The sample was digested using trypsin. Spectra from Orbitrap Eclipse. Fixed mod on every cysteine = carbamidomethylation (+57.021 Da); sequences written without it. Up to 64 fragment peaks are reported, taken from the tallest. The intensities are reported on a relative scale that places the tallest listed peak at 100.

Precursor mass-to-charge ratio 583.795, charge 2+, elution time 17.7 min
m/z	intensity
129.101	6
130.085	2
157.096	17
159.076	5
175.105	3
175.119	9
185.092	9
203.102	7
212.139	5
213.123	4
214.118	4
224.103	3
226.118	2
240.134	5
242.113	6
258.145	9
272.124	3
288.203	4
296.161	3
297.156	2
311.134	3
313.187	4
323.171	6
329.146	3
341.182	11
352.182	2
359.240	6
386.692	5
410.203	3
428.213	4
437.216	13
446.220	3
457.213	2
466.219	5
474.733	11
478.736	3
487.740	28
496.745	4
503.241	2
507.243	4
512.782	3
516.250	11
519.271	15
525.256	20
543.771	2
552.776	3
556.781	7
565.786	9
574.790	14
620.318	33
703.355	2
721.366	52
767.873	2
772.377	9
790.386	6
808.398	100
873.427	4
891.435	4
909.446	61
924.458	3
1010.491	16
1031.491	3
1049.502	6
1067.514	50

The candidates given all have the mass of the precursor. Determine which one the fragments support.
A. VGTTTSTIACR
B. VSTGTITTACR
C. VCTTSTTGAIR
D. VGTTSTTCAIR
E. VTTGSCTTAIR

Answer: D, VGTTSTTCAIR.

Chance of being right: 0.99
Peak identities:
129.101,a2
157.096,b2
159.076,internal GT
175.119,y1
185.092,internal TT-H2O
203.102,internal TT
240.134,b3-H2O
258.145,b3
288.203,y2
341.182,b4-H2O
352.182,y6-H2O++
359.240,y3
428.213,b5-H2O
446.220,b5
496.745,y9-H2O++
519.271,y4
525.256,y10-H2O++
574.790,precursor-H2O++
620.318,y5
703.355,y6-H2O
721.366,y6
790.386,y7-H2O
808.398,y7
891.435,y8-H2O
909.446,y8
1010.491,y9
1049.502,y10-H2O
1067.514,y10